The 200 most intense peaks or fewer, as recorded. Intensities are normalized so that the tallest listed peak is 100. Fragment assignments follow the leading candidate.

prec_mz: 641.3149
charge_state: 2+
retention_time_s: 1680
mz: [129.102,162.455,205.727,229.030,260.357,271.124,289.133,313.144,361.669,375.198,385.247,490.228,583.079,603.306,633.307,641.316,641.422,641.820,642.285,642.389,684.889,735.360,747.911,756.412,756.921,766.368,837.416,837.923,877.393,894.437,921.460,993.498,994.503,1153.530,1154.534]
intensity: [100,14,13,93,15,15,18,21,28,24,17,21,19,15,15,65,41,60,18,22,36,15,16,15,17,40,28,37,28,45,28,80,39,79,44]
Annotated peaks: y3 at 375.198, y4 at 490.228, y5 at 603.306, y6 at 766.368, y7 at 894.437, y8 at 993.498, y9 at 1153.530, b2 at 289.133, y7-NH3 at 877.393, b2-H2O at 271.124, p++ at 641.316, p++ iso1 at 641.820, y8 iso1 at 994.503, y9 iso1 at 1154.534
Proposed sequence: KC(cam)VQYLDRAE (prob. 0.99)
PTMs: carbamidomethylation on C2 | Formula: C54H88N16O18S | Calculated monoisotopic mass: 1280.6183 Da | Share of listed intensity explained: 48% | Bonds covered: 7 of 9 | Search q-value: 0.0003 | Organism: Homo sapiens | Residues whose order the peaks leave open: R8-E10

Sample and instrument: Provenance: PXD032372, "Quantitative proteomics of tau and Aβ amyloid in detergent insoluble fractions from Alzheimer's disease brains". organism=Homo sapiens. 1% sarkosyl extraction of frontal cortex, 100,000g pellet, trypsin or Lys-N digestion, stable isotope labelled standards, label-free LC-MS/MS on Orbitrap. Sample conditions: material: frontal cortex; clinical group: Alzheimer's disease. Cleavage enzyme: Lys-N. The instrument was Orbitrap Eclipse, and the fragmentation method was HCD.